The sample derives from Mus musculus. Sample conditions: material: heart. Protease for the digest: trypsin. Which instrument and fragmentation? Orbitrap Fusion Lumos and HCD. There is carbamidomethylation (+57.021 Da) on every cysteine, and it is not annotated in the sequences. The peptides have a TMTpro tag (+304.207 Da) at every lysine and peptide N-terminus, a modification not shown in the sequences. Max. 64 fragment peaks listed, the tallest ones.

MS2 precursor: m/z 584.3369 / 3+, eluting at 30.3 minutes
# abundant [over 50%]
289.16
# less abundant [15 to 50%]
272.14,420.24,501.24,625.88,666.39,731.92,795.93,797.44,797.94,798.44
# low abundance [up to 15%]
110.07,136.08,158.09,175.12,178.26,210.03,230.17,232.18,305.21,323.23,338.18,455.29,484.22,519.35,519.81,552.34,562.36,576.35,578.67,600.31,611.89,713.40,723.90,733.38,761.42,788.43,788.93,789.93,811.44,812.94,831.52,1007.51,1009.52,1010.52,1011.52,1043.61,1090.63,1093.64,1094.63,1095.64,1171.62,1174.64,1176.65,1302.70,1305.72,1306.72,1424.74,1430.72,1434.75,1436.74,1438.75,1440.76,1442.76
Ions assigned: y1 +R (175.12); y2 +N (289.16); y4 +PD (501.24); y5 +V (600.31); y6 +L (713.40); y9^2 +GKE (666.39); b1 +N[Deamidated] (420.24); b3^2 +GK (455.29); b4^2 +E (519.81); b5^2 +L (576.35); b6^2 +V (625.88); b8^2 +PD (731.92); y1-NH3 (158.09); y2-NH3 (272.14); y4-NH3 (484.22); precursor-NH3^3 (578.67); int KE (562.36); intact tag (305.21)
Sequence: N[Deamidated]GKELVPDNR [high, 99%]
Modifications: deamidation on N1 | Calculated monoisotopic mass: 1749.9870 Da | Intensity explained: 50% | Backbone bonds with an ion: 7 of 9 | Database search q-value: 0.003 | Organism: Mus musculus